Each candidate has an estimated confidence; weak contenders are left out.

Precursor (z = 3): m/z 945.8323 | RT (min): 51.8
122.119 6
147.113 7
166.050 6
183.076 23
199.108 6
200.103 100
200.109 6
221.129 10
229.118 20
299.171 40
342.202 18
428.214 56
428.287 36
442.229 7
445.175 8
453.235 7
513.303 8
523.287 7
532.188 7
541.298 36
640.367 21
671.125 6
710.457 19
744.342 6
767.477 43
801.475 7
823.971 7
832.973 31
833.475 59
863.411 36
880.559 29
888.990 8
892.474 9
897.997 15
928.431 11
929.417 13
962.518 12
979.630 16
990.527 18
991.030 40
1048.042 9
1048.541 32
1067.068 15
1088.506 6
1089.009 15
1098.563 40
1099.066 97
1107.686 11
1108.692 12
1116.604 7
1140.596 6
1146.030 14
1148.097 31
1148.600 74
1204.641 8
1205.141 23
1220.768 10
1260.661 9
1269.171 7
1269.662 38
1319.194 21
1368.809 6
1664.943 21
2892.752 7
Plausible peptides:
  AQVEIVTDGEEPAEM(ox)IQVLGPK(cam)PALK, 70%
Fragment annotation: 200.103: b2, 1099.066: y20^2+ iso1, 1148.600: y21^2+ iso1, 833.475: y15^2+ iso1, 428.214: b4, 767.477: y7, 299.171: b3, 1098.563: y20^2+, 991.030: y18^2+ iso1, 541.298: b5, 428.287: y4, 832.973: y15^2+, 1148.097: y21^2+, 880.559: y8, 183.076: b2-17, 640.367: b6, 1664.943: y15, 229.118: int VE, 710.457: y6, 342.202: int VEI, 990.527: y18^2+, 979.630: y9, 1108.692: y10 iso1, 1107.686: y10, 1220.768: y11, 1048.042: y19^2+, 513.303: a5, 1204.641: y22^2+, 445.175: int PAEM(ox), 888.990: y16-17^2+, 1269.171: y23^2+, 823.971: y15-18^2+, 523.287: b5-18, 147.113: y1

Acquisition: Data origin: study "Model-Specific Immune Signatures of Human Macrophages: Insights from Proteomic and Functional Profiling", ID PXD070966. The sample was sourced from Homo sapiens. Experimental condition: material: PBMC-derived macrophages; treatment: untreated; time: 48 h; medium: RPMI-1640 with 5% human serum and M-CSF. For digestion, trypsin was used. Setup: Orbitrap Exploris 480, HCD.